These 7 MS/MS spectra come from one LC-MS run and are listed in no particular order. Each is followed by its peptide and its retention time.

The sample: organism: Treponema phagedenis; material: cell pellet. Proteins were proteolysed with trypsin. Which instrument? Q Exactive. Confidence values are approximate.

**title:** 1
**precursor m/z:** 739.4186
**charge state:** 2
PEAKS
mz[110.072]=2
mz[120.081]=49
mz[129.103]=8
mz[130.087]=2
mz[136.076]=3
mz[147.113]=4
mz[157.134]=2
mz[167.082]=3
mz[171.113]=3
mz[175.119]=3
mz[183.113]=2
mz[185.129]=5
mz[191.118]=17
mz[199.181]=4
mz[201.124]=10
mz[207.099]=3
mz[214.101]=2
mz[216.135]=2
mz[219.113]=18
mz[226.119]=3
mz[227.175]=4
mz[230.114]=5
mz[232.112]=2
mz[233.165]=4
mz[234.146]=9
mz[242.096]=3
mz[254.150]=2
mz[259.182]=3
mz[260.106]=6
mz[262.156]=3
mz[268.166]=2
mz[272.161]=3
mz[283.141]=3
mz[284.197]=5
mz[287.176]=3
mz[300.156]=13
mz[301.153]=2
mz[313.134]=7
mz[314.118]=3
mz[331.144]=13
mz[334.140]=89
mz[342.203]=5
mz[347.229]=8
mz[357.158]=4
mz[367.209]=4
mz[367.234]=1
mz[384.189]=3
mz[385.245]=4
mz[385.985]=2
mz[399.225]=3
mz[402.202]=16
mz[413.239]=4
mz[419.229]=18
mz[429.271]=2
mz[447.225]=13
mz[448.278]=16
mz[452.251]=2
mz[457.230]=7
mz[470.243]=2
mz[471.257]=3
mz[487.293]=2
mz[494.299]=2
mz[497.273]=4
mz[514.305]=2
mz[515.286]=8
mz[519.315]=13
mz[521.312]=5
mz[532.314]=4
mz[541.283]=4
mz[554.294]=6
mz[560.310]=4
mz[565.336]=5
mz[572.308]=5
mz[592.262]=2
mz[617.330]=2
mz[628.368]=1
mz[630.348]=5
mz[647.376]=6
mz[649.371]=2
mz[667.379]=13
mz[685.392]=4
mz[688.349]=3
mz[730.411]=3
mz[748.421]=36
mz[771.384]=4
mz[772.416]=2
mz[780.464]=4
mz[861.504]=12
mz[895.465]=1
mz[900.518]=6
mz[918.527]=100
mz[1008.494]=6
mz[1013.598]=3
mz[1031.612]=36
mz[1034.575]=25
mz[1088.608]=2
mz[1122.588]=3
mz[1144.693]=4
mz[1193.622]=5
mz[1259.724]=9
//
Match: FADLLGITQATLSK (high, 99%)
What each peak is: immonium F (120.08), y1-H2O (129.10), y1-NH3 (130.09), y1 (147.11), int LG (171.11), int LS-H2O (183.11), a2 (191.12), int LL-CO (199.18), int LS (201.12), y2-H2O (216.14), b2 (219.11), int LL (227.18), int TQ (230.11), y2 (234.15), int GIT-H2O (254.15), int GIT (272.16), int TQA-H2O (283.14), int LLG (284.20), int ADL (300.16), int TQA (301.15), b3 (334.14), int DLL (342.20), y3 (347.23), int LGIT (385.25), int DLLG (399.23), int TQAT (402.20), int ADLL (413.24), a4 (419.23), b4 (447.23), y4 (448.28), y5 (519.32), a5 (532.31), b5 (560.31), b6 (617.33), y6-NH3 (630.35), y6 (647.38), b7 (730.41), y7 (748.42), y8 (861.50), y9-H2O (900.52), y9 (918.53), y10-H2O (1013.60), y10 (1031.61), y11 (1144.69), y12 (1259.72)
RT: 68.1 min

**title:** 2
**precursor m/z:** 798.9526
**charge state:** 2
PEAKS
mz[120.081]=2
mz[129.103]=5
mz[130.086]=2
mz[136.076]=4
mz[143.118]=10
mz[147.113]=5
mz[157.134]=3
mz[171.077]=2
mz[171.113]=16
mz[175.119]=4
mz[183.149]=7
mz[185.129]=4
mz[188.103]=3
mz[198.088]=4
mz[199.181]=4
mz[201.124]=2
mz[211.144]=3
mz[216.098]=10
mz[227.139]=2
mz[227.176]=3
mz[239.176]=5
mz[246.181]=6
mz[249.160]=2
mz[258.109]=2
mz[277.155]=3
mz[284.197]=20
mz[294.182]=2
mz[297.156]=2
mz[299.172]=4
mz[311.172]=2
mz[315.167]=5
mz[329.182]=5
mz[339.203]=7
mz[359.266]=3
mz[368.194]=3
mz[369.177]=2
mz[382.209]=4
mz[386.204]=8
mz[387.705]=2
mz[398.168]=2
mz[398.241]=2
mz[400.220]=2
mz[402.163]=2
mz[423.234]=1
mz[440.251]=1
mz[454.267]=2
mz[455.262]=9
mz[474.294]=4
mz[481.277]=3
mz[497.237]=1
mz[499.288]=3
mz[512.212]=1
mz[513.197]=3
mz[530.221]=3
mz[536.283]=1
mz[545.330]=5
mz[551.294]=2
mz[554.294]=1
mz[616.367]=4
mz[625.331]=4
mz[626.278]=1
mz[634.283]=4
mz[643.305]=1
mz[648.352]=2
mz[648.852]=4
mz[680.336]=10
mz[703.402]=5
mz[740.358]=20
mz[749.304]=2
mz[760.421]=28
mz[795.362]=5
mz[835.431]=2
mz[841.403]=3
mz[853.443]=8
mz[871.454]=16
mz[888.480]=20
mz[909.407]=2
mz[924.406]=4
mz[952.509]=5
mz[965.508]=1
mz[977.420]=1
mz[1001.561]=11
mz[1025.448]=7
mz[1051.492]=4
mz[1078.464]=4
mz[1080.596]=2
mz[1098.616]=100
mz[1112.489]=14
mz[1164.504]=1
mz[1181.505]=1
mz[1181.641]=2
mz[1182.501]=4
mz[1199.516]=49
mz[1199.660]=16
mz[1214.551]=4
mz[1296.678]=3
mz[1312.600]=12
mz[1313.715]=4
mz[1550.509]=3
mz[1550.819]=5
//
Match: VAINTPIQGSAADIVK (high, 99%)
What each peak is: y1-H2O (129.10), y1-NH3 (130.09), a2 (143.12), y1 (147.11), int AI-CO (157.13), b2 (171.11), int PI-CO (183.15), int AI (185.13), int NT-CO (188.10), int NT-H2O (198.09), int PI (211.14), int NT (216.10), y2 (246.18), int AAD (258.11), b3 (284.20), int AIN (299.17), int INT-H2O (311.17), int INT (329.18), int PIQ (339.20), y3 (359.27), int IQGS (386.20), b4 (398.24), int AINT (400.22), int TPIQ (440.25), y4 (474.29), b5-H2O (481.28), b5 (499.29), y5 (545.33), int PIQGSA (554.29), y6 (616.37), y13-H2O 2+ (648.35), y7 (703.40), y8 (760.42), y9-NH3 (871.45), y9 (888.48), y10 (1001.56), y11 (1098.62), y12 (1199.66), y13-NH3 (1296.68), y13 (1313.72)
Likely co-fragmented peptide: GIIISSTEDEQFTR (2+), giving y1 (175.12), y3 (423.23), y4 (551.29), y5 (680.34), y6 (795.36), y7 (924.41), y8 (1025.45), y9 (1112.49), y10 (1199.52), y11 (1312.60)
RT: 49.4 min

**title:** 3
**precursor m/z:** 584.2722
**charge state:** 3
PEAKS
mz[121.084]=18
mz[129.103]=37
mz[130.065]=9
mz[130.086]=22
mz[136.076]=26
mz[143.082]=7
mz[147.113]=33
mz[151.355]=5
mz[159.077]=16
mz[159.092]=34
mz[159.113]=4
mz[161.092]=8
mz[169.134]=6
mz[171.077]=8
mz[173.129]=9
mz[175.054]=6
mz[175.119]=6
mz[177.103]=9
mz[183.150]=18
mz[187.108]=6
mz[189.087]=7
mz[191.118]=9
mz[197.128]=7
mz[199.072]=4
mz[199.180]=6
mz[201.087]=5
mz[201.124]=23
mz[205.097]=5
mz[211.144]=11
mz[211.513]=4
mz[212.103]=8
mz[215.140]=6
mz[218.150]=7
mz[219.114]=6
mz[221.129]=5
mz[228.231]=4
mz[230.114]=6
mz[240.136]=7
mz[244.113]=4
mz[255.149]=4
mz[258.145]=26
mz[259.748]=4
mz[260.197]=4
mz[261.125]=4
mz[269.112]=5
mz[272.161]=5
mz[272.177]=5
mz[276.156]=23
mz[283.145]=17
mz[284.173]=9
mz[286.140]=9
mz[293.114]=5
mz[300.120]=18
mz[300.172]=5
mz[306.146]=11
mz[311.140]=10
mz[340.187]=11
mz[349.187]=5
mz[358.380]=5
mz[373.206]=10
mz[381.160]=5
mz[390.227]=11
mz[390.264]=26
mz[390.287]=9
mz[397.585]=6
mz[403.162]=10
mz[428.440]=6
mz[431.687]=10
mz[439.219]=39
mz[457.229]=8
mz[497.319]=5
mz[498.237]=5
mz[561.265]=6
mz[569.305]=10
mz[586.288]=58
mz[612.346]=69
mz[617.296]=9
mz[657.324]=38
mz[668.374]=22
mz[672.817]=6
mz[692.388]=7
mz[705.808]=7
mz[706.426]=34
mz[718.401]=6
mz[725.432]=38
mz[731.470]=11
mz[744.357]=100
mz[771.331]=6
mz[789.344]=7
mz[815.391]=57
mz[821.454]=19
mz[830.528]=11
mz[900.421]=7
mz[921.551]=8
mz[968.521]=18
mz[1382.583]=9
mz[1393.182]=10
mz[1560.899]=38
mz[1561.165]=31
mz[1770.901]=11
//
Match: TSEWLDGFASAFYEK (high, 99%)
What each peak is: y1-H2O (129.10), y1-NH3 (130.09), immonium Y (136.08), y1 (147.11), immonium W (159.09), a2 (161.09), b2-H2O (171.08), b2 (189.09), int ASA-H2O (212.10), int ASA (230.11), y2-H2O (258.15), y2 (276.16), int LDG (286.14), b3-H2O (300.12), int FAS (306.15), int SEW (403.16), y3 (439.22), y4 (586.29), b5 (617.30), y5 (657.32), y6 (744.36), b7-H2O (771.33), b7 (789.34), y7 (815.39)
RT: 74.7 min

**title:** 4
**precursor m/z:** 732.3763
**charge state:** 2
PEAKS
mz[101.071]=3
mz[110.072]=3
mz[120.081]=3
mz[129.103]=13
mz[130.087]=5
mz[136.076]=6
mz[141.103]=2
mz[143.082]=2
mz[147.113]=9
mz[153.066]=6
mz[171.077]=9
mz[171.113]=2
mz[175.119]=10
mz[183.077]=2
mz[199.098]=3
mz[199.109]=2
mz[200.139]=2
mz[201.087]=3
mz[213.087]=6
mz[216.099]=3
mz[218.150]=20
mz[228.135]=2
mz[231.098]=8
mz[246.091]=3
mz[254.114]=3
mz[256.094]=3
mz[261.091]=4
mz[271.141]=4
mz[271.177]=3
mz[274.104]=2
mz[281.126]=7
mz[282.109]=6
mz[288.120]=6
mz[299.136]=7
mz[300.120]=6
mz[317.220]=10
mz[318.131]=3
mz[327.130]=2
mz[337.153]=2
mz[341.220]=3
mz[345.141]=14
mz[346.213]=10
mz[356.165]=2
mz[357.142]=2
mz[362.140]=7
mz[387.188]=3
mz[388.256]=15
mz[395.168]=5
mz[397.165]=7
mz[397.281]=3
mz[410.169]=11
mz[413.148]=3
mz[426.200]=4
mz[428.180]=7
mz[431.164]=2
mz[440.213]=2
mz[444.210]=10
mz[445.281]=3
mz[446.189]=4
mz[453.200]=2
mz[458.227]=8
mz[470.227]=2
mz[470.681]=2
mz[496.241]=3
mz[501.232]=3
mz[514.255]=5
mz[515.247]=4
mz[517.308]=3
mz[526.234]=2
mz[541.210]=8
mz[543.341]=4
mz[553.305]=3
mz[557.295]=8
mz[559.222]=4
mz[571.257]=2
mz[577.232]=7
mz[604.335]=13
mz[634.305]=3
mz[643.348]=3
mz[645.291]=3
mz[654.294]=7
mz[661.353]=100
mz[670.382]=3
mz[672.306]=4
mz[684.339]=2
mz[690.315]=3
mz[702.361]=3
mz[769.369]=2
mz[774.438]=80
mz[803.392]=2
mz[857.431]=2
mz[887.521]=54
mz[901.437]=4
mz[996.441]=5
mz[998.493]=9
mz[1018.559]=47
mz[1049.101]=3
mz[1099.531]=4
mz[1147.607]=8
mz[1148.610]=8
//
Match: AGSTEMLIGSEAVAK (high, 99%)
What each peak is: a2 (101.07), y1-H2O (129.10), y1-NH3 (130.09), y1 (147.11), int IG (171.11), int EA-H2O (183.08), y2-H2O (200.14), int EA (201.09), int TE-H2O (213.09), b3 (216.10), y2 (218.15), int TE (231.10), int GSE-H2O (256.09), int EM (261.09), int GSE (274.10), int SEA (288.12), b4-H2O (299.14), int STE-H2O (300.12), y3 (317.22), int STE (318.13), int GSEA (345.14), int TEM (362.14), int IGSE (387.19), y4 (388.26), b5-H2O (428.18), b5 (446.19), b6-H2O (559.22), b6 (577.23), y6 (604.34), y7-H2O (643.35), y7 (661.35), b7-H2O (672.31), b7 (690.32), y8 (774.44), b8 (803.39), y9 (887.52), y10 (1018.56), y11 (1147.61), y11 isotope (1148.61)
RT: 44.2 min

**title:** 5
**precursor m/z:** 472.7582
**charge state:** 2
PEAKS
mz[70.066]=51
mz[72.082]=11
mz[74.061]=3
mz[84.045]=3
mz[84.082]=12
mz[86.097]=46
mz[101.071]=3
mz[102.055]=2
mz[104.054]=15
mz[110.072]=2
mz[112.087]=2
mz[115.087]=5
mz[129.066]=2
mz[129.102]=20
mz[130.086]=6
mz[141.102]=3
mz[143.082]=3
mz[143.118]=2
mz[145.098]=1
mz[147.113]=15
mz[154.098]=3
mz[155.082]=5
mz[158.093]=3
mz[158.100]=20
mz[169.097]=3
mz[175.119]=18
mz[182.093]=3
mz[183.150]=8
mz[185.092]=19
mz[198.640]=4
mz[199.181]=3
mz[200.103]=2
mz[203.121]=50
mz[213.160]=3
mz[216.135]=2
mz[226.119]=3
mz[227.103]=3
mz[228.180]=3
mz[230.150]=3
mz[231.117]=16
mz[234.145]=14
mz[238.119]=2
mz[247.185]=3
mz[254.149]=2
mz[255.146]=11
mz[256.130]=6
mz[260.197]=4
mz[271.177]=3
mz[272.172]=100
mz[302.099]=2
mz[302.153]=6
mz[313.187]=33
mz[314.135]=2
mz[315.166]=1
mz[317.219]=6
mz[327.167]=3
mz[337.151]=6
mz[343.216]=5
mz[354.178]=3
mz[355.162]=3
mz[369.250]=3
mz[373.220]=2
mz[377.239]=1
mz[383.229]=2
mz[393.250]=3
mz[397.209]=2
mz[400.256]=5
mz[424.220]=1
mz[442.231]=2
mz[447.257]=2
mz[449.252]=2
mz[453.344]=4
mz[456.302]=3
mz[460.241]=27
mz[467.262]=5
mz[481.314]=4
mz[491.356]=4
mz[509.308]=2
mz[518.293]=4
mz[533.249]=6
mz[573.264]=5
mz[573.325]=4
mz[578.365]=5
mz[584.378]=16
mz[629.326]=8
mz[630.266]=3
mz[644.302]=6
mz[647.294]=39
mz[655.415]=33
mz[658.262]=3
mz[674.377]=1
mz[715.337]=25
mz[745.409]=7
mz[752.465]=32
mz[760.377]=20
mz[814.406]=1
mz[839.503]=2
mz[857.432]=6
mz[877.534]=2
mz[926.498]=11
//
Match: QAATLPESK (high, 99%)
What each peak is: immonium P (70.07), immonium T (74.06), immonium E-H2O (84.05), immonium K-NH3 (84.08), immonium L/I (86.10), a1 (101.07), immonium E (102.06), y1-H2O (129.10), y1-NH3 (130.09), y1 (147.11), b2-H2O (182.09), b2 (200.10), y2-H2O (216.14), y2 (234.15), int PES (314.14), b4-H2O (354.18), b4-NH3 (355.16), int ATLP (383.23), y4-H2O (442.23), y4 (460.24), b5-H2O (467.26), y5 (573.33), y6 (674.38), y7 (745.41)
Likely co-fragmented peptide: MVAAGEDPR (2+), giving y1 (175.12), b2 (231.12), y2 (272.17), b3 (302.15), y5 (573.26), y6 (644.30), y7 (715.34), y8 (814.41)
RT: 21.9 min

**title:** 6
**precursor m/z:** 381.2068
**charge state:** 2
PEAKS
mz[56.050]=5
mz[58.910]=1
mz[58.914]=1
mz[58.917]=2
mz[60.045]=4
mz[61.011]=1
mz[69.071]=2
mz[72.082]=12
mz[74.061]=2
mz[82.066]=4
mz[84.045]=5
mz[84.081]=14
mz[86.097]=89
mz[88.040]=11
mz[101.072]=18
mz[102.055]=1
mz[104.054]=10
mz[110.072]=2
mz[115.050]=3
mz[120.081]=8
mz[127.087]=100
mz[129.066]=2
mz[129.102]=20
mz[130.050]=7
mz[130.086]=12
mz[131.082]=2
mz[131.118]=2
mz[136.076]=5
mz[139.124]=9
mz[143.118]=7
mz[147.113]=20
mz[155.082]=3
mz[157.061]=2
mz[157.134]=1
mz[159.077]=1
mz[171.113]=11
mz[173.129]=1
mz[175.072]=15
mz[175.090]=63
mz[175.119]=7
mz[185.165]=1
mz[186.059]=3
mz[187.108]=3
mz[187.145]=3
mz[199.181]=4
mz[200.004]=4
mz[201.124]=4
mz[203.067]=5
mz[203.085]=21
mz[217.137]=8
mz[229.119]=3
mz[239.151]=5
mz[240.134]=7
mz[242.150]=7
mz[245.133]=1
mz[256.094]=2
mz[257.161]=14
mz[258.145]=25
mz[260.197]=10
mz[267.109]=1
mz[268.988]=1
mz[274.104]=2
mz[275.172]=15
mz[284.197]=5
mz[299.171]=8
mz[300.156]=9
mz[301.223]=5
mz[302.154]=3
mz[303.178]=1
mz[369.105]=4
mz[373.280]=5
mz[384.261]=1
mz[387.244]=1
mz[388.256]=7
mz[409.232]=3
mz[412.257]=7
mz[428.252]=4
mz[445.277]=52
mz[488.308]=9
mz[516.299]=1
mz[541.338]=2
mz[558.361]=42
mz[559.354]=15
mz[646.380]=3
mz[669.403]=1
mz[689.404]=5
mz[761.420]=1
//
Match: DSADILK (high, 99%)
What each peak is: immonium S (60.05), immonium K-NH3 (84.08), immonium L/I (86.10), a1 (88.04), y1-H2O (129.10), y1-NH3 (130.09), y1 (147.11), a2 (175.07), b2 (203.07), b3-H2O (256.09), y2 (260.20), b3 (274.10), int ADI (300.16), y3 (373.28), y4 (488.31), y5-H2O (541.34), y5 (559.35), y6 (646.38)
Likely co-fragmented peptide: AMIGLQK (2+), giving b2 (203.09), y2 (275.17), y3 (388.26), y4 (445.28), y5 (558.36), y6 (689.40)
RT: 31.7 min

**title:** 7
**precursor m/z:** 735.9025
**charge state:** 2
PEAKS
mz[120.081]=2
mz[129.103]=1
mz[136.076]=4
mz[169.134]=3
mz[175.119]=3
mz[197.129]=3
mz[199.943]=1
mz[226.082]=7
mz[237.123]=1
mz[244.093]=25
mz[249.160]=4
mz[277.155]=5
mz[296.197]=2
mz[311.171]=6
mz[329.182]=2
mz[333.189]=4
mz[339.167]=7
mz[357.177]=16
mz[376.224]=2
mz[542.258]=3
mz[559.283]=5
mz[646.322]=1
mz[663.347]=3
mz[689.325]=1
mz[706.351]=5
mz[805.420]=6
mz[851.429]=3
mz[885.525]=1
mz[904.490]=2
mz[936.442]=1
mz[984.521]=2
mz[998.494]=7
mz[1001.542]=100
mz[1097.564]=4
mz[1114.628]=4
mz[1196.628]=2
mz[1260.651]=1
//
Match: ENLIPVVFPEGTR (high, 99%)
What each peak is: immonium F (120.08), int PV-CO (169.13), y1 (175.12), int PV (197.13), b2-H2O (226.08), b2 (244.09), int PVV (296.20), a3 (329.18), y3 (333.19), b3-H2O (339.17), b3 (357.18), y5-NH3 (542.26), y5 (559.28), y6-NH3 (689.33), y6 (706.35), y7 (805.42), y8 (904.49), y9-NH3 (984.52), y9 (1001.54), y10 (1114.63)
RT: 64.1 min